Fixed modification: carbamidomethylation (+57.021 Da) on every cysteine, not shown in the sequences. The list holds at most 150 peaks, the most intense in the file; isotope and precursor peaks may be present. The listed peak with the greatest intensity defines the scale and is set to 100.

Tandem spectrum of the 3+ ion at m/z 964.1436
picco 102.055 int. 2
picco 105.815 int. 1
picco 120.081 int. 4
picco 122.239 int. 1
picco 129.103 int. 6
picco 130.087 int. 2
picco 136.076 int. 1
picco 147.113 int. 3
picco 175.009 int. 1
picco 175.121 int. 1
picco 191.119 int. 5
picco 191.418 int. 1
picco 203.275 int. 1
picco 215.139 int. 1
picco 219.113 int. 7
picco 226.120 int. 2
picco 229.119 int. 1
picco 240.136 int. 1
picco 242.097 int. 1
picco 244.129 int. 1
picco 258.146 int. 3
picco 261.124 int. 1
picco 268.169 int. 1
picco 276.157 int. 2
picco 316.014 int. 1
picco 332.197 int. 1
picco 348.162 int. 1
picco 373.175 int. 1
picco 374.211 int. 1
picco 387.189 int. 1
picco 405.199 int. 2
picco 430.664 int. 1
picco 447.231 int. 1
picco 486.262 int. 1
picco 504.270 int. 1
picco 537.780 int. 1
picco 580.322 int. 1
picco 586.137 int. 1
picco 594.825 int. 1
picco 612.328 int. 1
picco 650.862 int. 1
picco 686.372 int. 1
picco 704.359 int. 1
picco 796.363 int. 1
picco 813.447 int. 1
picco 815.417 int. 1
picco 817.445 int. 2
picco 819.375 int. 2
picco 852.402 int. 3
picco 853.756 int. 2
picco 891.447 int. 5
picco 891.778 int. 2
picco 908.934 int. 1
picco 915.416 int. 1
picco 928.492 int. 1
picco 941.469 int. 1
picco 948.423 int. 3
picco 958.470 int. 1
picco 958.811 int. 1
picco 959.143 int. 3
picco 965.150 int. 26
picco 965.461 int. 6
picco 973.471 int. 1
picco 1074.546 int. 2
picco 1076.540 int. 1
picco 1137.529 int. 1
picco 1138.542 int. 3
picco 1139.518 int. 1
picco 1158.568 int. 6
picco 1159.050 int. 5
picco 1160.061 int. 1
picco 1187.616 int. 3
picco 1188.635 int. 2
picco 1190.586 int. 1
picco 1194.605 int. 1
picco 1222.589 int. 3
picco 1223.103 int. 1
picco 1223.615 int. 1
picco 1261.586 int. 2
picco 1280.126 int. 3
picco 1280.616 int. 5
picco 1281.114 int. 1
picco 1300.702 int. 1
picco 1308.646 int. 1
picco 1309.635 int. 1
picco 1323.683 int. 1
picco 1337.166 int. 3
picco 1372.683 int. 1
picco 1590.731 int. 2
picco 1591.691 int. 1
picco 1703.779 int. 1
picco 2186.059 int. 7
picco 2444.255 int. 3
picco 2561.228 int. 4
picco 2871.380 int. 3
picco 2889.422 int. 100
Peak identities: 147.113 (y1+ +K), 276.157 (y2+ +E), 405.199 (y3+ +E), 504.270 (y4+ +V), 819.375 (y7+ +GEE), 948.423 (y8+ +E), 1261.586 (y11+ +ANK), 1590.731 (y14+ +AEE), 1703.779 (y15+ +L), 852.402 (y15++), 908.934 (y16++ +I), 973.471 (y17++ +E), 1158.568 (y20++ +ELQ), 2444.255 (y21+ +K), 1222.589 (y21++), 1280.126 (y22++ +D), 853.756 (y22+++), 891.447 (y23+++ +I), 219.113 (b2+ +AF), 332.197 (b3+ +I), 447.231 (b4+ +D), 704.359 (b6+ +KE), 817.445 (b7+ +L), 1074.546 (b9+ +QE), 537.780 (b9++), 1187.616 (b10+ +I), 1300.702 (b11+ +L), 650.862 (b11++), 686.372 (b12++ +A), 815.417 (b14++ +EE), 1372.683 (b24++), 129.103 (y1-H2O+), 130.087 (y1-NH3+), 258.146 (y2-H2O+), 387.189 (y3-H2O+), 486.262 (y4-H2O+), 928.492 (b8-NH3+), 191.119 (a2+), 958.470 (prec-NH3+++), 373.175 (int DKE), 102.055 (immonium E), 120.081 (immonium F), 891.778 (y23+++ iso1)
Peptide matches:
1. AFIDKELQEILAEEANKEGEEVEEK (prob. 0.99)
PTMs: none
Calculated monoisotopic mass: 2889.4131 Da
Mass error: -1.4 ppm
Explained intensity: 32%
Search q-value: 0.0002
Stretches of unproven order: A1-F2, A15-K17, G19-E21

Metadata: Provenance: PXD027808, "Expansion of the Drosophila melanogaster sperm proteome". Organism: Drosophila melanogaster. Proteomic analysis of sperm isolated from seminal vesicles of Drosophila melanogaster males to expand the sperm proteome. Sperm came from 7-day-old virgin and mated males, about 300 males pooled per replicate, with two biological replicates per condition planned. Sperm in LDS buffer with reducing agent, 1D SDS-PAGE, in-gel trypsin digestion; nano C18 EASY-spray column, 120 min acetonitrile gradient; Q Exactive, data-dependent Top 20 MS/MS. Sample details: strain: w1118; material: sperm from seminal vesicles; time: 7 days old; medium: cornmeal medium. Peptides were produced with trypsin as the protease. Instrument for these spectra: Q Exactive.